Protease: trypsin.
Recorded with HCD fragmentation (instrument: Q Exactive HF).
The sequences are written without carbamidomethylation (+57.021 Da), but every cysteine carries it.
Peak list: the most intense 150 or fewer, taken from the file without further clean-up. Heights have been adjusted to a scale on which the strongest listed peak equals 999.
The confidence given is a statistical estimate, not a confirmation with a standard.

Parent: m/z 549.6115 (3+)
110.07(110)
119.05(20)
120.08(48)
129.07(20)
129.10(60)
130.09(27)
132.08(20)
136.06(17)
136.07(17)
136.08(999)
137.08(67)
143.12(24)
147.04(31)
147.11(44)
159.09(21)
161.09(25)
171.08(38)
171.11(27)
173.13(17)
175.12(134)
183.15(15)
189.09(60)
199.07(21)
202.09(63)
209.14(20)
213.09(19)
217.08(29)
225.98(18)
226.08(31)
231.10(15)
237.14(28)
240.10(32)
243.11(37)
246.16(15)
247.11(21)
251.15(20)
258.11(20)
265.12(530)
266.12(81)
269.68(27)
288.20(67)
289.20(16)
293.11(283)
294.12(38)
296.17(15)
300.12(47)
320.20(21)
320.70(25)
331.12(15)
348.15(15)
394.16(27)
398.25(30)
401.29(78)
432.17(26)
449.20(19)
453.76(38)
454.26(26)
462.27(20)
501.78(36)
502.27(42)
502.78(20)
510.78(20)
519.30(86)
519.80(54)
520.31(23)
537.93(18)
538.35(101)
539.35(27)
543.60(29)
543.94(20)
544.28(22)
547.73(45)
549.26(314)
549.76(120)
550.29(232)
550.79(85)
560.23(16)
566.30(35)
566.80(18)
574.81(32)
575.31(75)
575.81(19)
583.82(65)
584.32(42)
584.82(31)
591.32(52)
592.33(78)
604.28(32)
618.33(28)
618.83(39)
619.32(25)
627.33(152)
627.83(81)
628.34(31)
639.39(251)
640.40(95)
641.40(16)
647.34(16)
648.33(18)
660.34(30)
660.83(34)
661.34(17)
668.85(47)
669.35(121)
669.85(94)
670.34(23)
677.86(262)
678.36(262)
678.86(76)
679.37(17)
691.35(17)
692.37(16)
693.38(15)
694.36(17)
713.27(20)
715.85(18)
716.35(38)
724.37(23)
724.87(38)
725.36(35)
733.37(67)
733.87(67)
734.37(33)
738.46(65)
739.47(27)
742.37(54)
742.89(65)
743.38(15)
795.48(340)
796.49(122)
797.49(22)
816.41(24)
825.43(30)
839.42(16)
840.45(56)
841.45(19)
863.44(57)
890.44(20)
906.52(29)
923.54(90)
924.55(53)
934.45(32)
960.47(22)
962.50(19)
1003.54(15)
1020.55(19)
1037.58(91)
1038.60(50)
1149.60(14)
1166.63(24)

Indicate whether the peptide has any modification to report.
Nope.

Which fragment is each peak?
y1 +R (175.12) | y2 +L (288.20) | y3 +L (401.29) | y4 +H (538.35) | y4++ (269.68) | y5 +T (639.39) | y5++ (320.20) | y6 +V (738.46) | y7 +G (795.48) | y7++ (398.25) | y8 +Q (923.54) | y8++ (462.27) | y9 +N (1037.58) | y9++ (519.30) | y10 +E (1166.63) | y10++ (583.82) | y11++ +S (627.33) | y12++ +T (677.86) | y13++ +E (742.37) | b2 +YE (293.11) | b3 +T (394.16) | y8-NH3 (906.52) | y8-NH3++ (453.76) | y9-NH3 (1020.55) | y9-NH3++ (510.78) | y10-NH3 (1149.60) | y10-H2O++ (574.81) | y10-NH3++ (575.31) | y11-H2O++ (618.33) | y11-NH3++ (618.83) | y12-H2O++ (668.85) | y12-NH3++ (669.35) | y13-H2O++ (733.37) | a2 (265.12) | p-H2O+++ (543.60) | int(TS-CO) (161.09) | int(TS-H2O) (171.08) | int(TS) (189.09) | int(SE-H2O) (199.07) | int(ET-H2O) (213.09) | int(SE) (217.08) | int(ET) (231.10) | int(NQ) (243.11) | int(HL) (251.15) | int(SEN) (331.12) | int(TSEN) (432.17) | Imm-H (110.07) | Imm-Y (136.08) | Imm-Y M+1 (137.08) | a2 M+1 (266.12) | y2 M+1 (289.20) | b2 M+1 (294.12) | y8-NH3++ M+1 (454.26) | y9++ M+1 (519.80) | y4 M+1 (539.35) | p-H2O+++ M+1 (543.94) | p-H2O+++ M+2 (544.28) | y10-NH3++ M+1 (575.81) | y10++ M+1 (584.32) | y10++ M+2 (584.82) | y11-NH3++ M+1 (619.32) | y11++ M+1 (627.83) | y11++ M+2 (628.34) | y5 M+1 (640.40) | y5 M+2 (641.40) | y12-NH3++ M+1 (669.85) | y12++ M+1 (678.36) | y12++ M+2 (678.86) | y13-H2O++ M+1 (733.87) | y13-H2O++ M+2 (734.37) | y6 M+1 (739.47) | y7 M+1 (796.49) | y7 M+2 (797.49) | y8 M+1 (924.55)

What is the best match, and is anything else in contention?
YETSENQGVTHLLR (99%)

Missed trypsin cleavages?
Count: 0.

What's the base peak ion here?
m/z: 136.08 | Ion: Imm-Y | Description: the immonium ion of tyrosine